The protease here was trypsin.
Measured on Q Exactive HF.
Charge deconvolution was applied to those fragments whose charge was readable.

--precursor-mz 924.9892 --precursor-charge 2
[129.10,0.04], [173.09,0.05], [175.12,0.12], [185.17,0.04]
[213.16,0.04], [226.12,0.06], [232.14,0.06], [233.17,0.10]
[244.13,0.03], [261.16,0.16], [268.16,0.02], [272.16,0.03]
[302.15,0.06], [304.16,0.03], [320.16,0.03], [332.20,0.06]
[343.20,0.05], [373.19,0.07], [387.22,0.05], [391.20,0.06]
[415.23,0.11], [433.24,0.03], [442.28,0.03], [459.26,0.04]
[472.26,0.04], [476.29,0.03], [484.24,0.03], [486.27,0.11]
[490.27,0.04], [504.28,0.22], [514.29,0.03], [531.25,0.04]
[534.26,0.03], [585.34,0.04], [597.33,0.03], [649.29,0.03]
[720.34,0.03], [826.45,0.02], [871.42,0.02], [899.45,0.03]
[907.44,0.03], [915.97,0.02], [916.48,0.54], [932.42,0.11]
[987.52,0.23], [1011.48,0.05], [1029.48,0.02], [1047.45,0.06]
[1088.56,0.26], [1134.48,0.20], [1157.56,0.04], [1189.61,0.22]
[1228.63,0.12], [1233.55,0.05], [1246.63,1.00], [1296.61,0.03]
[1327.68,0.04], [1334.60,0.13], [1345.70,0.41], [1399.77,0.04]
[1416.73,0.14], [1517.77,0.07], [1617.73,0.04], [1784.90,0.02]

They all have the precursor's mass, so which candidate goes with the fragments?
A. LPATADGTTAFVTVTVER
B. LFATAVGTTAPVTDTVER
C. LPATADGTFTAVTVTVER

Chosen: B (LFATAVGTTAPVTDTVER).

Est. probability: 0.99
Peaks accounted for:
- 1246.63: y12
- 916.48: y8
- 1345.70: b14
- 1088.56: y10
- 987.52: y9
- 1189.61: y11
- 504.28: b5
- 261.16: b2
- 1416.73: y14
- 1228.63: y12-H2O
- 175.12: y1
- 486.27: b5-H2O
- 415.23: b4-H2O
- 233.17: a2
- 1517.77: y15
- 226.12: int(ATA-H2O)
- 332.20: b3
- 302.15: int(FAT-H2O)
- 391.20: int(FATA)
- 173.09: int(AT)
- 343.20: int(ATAV)
- 1327.68: b14-H2O
- 585.34: b6-H2O
- 433.24: b4
- 320.16: int(FAT)
- 476.29: a5
- 244.13: int(ATA)
- 272.16: int(TAV)
- 720.34: y6
- 304.16: y2
- 899.45: y8-NH3
- 268.16: int(APV)